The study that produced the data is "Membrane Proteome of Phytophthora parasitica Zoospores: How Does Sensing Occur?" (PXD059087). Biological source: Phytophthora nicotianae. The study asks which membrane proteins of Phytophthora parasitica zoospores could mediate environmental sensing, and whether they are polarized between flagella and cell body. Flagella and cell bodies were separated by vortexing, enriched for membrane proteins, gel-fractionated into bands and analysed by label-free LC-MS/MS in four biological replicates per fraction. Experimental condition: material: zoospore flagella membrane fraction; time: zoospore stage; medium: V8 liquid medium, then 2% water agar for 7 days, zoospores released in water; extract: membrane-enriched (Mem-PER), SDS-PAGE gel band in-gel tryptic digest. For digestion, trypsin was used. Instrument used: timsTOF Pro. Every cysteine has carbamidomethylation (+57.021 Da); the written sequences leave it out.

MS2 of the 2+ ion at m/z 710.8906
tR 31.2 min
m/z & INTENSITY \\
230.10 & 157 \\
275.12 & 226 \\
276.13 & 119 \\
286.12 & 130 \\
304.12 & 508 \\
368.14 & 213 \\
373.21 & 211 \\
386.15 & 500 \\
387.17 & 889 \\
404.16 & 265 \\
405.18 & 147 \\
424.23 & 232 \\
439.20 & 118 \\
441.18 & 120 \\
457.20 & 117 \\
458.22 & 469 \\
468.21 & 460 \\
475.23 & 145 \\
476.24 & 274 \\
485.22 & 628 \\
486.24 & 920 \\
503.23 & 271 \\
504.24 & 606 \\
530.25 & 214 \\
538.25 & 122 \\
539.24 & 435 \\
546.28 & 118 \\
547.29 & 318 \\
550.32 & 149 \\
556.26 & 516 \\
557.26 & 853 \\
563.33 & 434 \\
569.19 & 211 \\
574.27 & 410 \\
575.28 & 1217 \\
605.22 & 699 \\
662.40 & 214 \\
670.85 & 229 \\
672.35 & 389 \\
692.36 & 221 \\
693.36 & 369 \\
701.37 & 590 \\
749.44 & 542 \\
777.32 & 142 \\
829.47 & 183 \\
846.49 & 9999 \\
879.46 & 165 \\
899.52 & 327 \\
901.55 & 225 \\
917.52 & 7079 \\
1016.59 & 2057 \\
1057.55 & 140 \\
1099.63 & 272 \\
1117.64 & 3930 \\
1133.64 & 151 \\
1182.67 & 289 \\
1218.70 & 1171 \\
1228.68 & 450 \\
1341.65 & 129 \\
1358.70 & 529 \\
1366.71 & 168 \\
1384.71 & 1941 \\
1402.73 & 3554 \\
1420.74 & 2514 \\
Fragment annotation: 563.33: y4, 662.40: y5 +V, 749.44: y6 +S, 846.49: y7 +P, 917.52: y8 +A, 1016.59: y9 +V, 1117.64: y10 +T, 1218.70: y11 +T, 405.18: b3 +W[+15.9949]TT, 504.24: b4 +V, 575.28: b5 +A, 829.47: y7-NH3, 899.52: y8-H2O, 1099.63: y10-H2O, 550.32: y10-H2O++, 286.12: b2-H2O, 387.17: b3-H2O, 486.24: b4-H2O, 276.13: a2, 547.29: a5, 373.21: int. TTVA
Candidate: W[+15.9949]TTVAPSVLFQR [high]
Mods: oxidation on W1; Theoretical neutral mass: 1419.7510 Da; Error: +11.0 ppm; Bond coverage: 8 of 11; Residues whose order the peaks leave open: L9-R12